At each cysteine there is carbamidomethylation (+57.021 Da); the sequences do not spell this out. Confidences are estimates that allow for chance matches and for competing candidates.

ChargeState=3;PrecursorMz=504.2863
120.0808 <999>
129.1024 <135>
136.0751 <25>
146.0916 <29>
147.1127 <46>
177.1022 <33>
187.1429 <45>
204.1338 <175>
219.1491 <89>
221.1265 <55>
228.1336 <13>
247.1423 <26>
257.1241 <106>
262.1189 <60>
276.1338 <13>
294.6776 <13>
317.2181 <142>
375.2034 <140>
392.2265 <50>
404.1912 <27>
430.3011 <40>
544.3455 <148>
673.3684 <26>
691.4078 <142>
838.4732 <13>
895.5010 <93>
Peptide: VFQQIGFFNILGK
Reliability: 0.99
Monoisotopic mass: 1509.8344 Da; Cleavages seen: 10 of 12; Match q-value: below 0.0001; Species: Pseudomonas putida; Neutral mass: 1509.837 Da; Residues the ladder does not order: V1-F2, Q4-I5
Marked peaks: 120.0808 [immonium F]; 129.1024 [y1-H2O]; 147.1127 [y1]; 204.1338 [y2]; 219.1491 [a2]; 228.1336 [internal NI]; 247.1423 [b2]; 257.1241 [internal QQ]; 262.1189 [internal FN]; 276.1338 [internal FQ]; 317.2181 [y3]; 375.2034 [b3]; 404.1912 [internal FQQ]; 430.3011 [y4]; 544.3455 [y5]; 673.3684 [b6]; 691.4078 [y6]; 838.4732 [y7]; 895.5010 [y8]

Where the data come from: Sample species: Pseudomonas putida KT2440. Sample details: strain: PaW85 (KT2440 isogenic); material: whole cells; genotype: rluA deletion; medium: M9 glucose + casamino acids; time: mid-log phase. Enzyme: trypsin. The instrument in this experiment was LTQ Orbitrap XL.